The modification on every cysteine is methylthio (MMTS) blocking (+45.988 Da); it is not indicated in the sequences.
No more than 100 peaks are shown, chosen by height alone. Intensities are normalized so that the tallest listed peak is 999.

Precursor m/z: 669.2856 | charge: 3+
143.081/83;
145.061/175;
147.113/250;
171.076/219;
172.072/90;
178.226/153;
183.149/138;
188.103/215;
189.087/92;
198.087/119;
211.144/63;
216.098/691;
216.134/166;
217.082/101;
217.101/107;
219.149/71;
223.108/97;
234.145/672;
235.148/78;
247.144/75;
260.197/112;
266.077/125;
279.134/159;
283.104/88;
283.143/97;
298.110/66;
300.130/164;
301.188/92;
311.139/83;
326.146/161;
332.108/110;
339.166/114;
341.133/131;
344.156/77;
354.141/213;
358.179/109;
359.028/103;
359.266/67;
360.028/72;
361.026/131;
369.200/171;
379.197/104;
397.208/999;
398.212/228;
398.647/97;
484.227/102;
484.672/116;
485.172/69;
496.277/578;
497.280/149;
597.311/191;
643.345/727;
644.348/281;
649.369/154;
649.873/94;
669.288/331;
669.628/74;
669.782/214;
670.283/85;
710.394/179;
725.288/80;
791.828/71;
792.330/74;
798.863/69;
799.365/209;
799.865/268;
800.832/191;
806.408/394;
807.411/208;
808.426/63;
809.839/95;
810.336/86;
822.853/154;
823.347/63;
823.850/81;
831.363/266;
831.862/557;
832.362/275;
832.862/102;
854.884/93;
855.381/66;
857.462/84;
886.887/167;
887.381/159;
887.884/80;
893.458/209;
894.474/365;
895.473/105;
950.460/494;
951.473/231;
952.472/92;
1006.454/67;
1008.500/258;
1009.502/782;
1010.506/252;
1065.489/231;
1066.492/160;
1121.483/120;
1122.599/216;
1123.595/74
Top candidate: not identified

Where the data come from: The sample under study is from Mus musculus. Protease: trypsin. Fragmented by HCD.